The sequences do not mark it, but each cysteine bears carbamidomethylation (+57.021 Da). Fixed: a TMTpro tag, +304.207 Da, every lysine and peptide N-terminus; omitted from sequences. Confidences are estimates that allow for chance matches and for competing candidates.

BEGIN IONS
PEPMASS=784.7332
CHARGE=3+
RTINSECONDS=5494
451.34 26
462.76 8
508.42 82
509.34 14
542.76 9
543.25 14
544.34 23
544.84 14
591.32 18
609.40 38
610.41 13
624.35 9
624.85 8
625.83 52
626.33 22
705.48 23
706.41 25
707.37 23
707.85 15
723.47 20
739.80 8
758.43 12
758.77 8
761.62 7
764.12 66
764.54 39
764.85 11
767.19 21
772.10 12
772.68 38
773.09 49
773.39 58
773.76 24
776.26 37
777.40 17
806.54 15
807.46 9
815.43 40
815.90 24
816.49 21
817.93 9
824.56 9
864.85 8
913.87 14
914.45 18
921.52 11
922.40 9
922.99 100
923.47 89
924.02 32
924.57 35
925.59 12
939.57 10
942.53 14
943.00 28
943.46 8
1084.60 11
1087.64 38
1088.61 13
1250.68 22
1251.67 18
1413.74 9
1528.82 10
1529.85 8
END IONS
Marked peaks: 451.34 is y1 | 508.42 is y2 | 609.40 is y3 | 723.47 is y4 | 824.56 is y5 | 939.57 is y6 | 462.76 is b5 2+ | 1087.64 is b6 | 1250.68 is b7 | 625.83 is b7 2+ | 1413.74 is b8 | 1528.82 is b9 | 764.85 is b9 2+ | 815.43 is b10 2+ | 922.99 is b12 2+ | 705.48 is y4-H2O | 921.52 is y6-H2O | 1084.60 is y7-H2O | 624.35 is y8-H2O 2+ | 942.53 is b13-H2O 2+ | 806.54 is y5-H2O or b10-H2O 2+ | 509.34 is y2 iso1 | 610.41 is y3 iso1 | 1088.61 is b6 iso1 | 1251.67 is b7 iso1 | 1529.85 is b9 iso1
Peptide call: TEEIFYYYDTNTGK (firm, 99%)
PTMs: only the fixed ones; Precursor mass error: -1.7 ppm; Matched intensity: 41%; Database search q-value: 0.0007; Measured neutral mass: 2351.178 Da; Order taken from the database: T1-F5

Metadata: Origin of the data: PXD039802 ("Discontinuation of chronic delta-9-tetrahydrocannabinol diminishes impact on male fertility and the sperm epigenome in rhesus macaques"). The sample was taken from Macaca mulatta. enzyme=trypsin. Recorded on Orbitrap Fusion. Expect fragment mass errors of up to 0.5 m/z.